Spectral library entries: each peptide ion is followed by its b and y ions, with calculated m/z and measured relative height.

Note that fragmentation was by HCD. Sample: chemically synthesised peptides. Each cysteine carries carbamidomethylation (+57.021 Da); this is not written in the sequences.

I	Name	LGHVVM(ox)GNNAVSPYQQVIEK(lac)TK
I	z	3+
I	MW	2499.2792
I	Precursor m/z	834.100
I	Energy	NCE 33
[147.1128, 1895] = y_1,
[171.1128, 386] = b_2,
[248.1605, 2385] = y_2,
[308.1717, 4304] = b_3,
[407.2401, 3938] = b_4,
[412.7078, 642] = b_8++,
[448.2766, 4468] = y_3,
[469.7293, 5664] = b_9++,
[505.2478, 10000] = b_10++,
[506.3085, 2627] = b_5,
[577.3192, 5342] = y_4,
[598.2980, 704] = b_12++,
[604.8297, 350] = y_9++,
[646.8244, 304] = b_13++,
[653.3439, 5249] = b_6,
[653.3561, 5249] = y_10++,
[690.4033, 7715] = y_5,
[696.8721, 1849] = y_11++,
[710.3654, 515] = b_7,
[789.4716, 5254] = y_6,
[824.4083, 1880] = b_8,
[917.5302, 5190] = y_7,
[938.4512, 2496] = b_9,
[962.4909, 229] = b_18++,
[1009.4884, 6558] = b_10,
[1045.5887, 4478] = y_8,
[1108.5568, 3450] = b_11,
[1177.5941, 2112] = b_21++,
[1195.5889, 3027] = b_12,
[1208.6521, 2893] = y_9,
[1305.7048, 8384] = y_10,
[1392.7369, 6978] = y_11,
[1455.7050, 278] = b_14,
[1491.8053, 1398] = y_12

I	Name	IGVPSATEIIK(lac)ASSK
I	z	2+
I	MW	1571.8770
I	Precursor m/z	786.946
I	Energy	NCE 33
[147.1128, 1122] = y_1,
[171.1128, 3655] = b_2,
[234.1448, 985] = y_2,
[270.1812, 1124] = b_3,
[321.1768, 1759] = y_3,
[367.2340, 330] = b_4,
[392.2140, 2927] = y_4,
[525.3031, 269] = b_6,
[592.3301, 4563] = y_5,
[652.3588, 10000] = y_12++,
[701.8930, 365] = y_13++,
[705.4141, 5029] = y_6,
[755.3934, 357] = b_8,
[818.4982, 4268] = y_7,
[868.4775, 401] = b_9,
[947.5408, 3350] = y_8,
[1048.5885, 5469] = y_9,
[1119.6256, 4634] = y_10,
[1206.6576, 6396] = y_11,
[1303.7103, 9004] = y_12,
[1459.8003, 500] = y_14

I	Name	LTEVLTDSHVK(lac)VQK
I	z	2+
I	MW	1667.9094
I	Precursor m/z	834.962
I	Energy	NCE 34
[147.1128, 2441] = y_1,
[215.1390, 3494] = b_2,
[275.1714, 1624] = y_2,
[344.1816, 5356] = b_3,
[374.2398, 1841] = y_3,
[443.2500, 3799] = b_4,
[506.7747, 658] = y_8++,
[556.3341, 512] = b_5,
[557.2986, 1957] = y_9++,
[574.3559, 5220] = y_4,
[613.8406, 1243] = y_10++,
[663.3748, 865] = y_11++,
[673.4243, 2305] = y_5,
[727.8961, 787] = y_12++,
[778.4199, 610] = y_13++,
[810.4832, 1420] = y_6,
[897.5153, 3335] = y_7,
[996.4996, 1180] = b_9,
[1012.5422, 3970] = y_8,
[1095.5681, 1777] = b_10,
[1113.5898, 10000] = y_9,
[1226.6740, 7612] = y_10,
[1295.6842, 1823] = b_11,
[1325.7423, 1921] = y_11,
[1394.7526, 1263] = b_12,
[1454.7849, 1166] = y_12

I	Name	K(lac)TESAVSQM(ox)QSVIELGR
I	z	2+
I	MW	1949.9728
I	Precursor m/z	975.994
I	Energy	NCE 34
[175.1190, 6973] = y_1,
[232.1404, 6113] = y_2,
[302.1711, 8862] = b_2,
[345.2245, 9575] = y_3,
[431.2137, 3320] = b_3,
[474.2671, 10000] = y_4,
[587.3511, 6074] = y_5,
[901.5101, 3523] = y_8,
[1263.6361, 4124] = y_11,
[1362.7046, 3000] = y_12

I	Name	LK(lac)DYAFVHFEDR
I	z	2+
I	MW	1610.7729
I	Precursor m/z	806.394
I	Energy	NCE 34
[175.1190, 8223] = y_1,
[290.1459, 3083] = y_2,
[314.2074, 4187] = b_2,
[419.1885, 1188] = y_3,
[429.2344, 6006] = b_3,
[475.2299, 608] = y_7++,
[566.2569, 3826] = y_4,
[592.2802, 949] = y_9++,
[703.3158, 8047] = y_5,
[749.8517, 1505] = y_11++,
[802.3842, 4993] = y_6,
[949.4526, 6816] = y_7,
[1020.4897, 5337] = y_8,
[1183.5531, 5518] = y_9,
[1298.5801, 10000] = y_10